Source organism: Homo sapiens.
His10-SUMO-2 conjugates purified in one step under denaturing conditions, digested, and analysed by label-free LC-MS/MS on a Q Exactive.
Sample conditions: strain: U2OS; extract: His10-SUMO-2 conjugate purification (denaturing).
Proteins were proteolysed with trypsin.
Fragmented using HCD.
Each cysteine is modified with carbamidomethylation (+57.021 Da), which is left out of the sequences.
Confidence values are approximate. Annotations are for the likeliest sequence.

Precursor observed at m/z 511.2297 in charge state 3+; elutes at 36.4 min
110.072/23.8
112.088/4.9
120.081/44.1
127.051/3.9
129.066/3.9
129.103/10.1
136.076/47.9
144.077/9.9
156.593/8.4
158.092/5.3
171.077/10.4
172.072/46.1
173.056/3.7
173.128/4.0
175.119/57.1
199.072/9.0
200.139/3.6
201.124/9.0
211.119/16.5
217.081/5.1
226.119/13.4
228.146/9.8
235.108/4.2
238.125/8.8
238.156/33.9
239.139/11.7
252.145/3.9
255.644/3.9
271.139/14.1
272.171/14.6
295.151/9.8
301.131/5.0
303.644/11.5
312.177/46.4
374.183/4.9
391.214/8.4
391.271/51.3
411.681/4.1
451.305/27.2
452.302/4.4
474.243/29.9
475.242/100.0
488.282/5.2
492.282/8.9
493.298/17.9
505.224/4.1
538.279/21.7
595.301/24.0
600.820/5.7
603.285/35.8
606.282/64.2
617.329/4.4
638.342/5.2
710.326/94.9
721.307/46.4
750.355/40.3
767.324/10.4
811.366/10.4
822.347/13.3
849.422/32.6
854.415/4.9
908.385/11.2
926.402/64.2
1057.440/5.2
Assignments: 110.072 (imm H); 112.088 (imm R-17); 120.081 (imm F); 136.076 (imm Y); 156.593 (y2^2); 158.092 (y1-17); 173.056 (int. GD); 175.119 (y1); 199.072 (int. DT-18); 211.119 (b2-17); 217.081 (int. DT); 228.146 (b2); 238.125 (y3^2); 295.151 (y2-17); 301.131 (int. YH); 303.644 (y4^2); 312.177 (y2); 374.183 (b3-17); 391.214 (b3); 411.681 (y6^2); 475.242 (y3); 505.224 (prec-18^3); 538.279 (b4); 595.301 (b5); 606.282 (y4); 710.326 (b6); 721.307 (y5); 811.366 (b7); 822.347 (y6); 908.385 (b8-18); 926.402 (b8); 1057.440 (b9)
Likeliest peptide: ARYFGDTDMYHR 0.99
PTMs: none
Share of listed intensity explained: 62%
Protein match: DnaJ homolog subfamily B member 12 (DNAJB12, Q9NXW2)
Order taken from the database: A1-R2